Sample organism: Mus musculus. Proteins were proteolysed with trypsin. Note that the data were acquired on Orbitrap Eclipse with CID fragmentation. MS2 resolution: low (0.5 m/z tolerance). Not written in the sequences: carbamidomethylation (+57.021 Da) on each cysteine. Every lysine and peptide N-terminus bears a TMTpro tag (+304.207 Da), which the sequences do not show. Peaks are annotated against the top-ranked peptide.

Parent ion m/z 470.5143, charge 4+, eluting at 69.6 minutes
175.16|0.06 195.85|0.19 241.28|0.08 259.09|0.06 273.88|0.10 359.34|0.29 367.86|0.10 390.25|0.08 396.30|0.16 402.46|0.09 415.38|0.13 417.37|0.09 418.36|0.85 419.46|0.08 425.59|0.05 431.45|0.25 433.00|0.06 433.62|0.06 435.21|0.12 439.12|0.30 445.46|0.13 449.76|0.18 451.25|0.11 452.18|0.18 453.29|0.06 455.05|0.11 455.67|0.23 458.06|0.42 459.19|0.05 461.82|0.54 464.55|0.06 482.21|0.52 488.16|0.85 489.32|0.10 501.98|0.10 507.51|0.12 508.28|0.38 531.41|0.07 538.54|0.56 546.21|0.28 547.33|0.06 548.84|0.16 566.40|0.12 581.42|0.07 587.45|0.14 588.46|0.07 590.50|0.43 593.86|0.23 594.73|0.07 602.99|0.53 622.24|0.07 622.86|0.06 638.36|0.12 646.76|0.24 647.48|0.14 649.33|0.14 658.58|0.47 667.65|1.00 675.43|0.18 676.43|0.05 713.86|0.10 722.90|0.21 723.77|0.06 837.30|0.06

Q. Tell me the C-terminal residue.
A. Arginine, R.

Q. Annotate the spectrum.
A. y1 +R 175.16; y3 +AI 359.34; y5 +VE 587.45; y9 2+ 538.54; y10 2+ +E 602.99; y10 3+ 402.46; y11 2+ +E 667.65; y11 3+ 445.46; b1 +I 418.36; b2 +Q 546.21; b3 +E 675.43; b7 2+ 590.50; b8 2+ +L 646.76; b7-H2O 2+ 581.42; a1 390.25; b2 M+1 547.33; y5 M+1 588.46; b3 M+1 676.43

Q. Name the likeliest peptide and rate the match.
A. IQEETHHLVEAIR
Conf.: 99%

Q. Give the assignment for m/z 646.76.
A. m/z 646.76 is labelled b8 2+, which refers to the first 8 residues (IQEETHHL), charge 2+.

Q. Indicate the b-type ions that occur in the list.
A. b1, b2, b3, b7 and b8.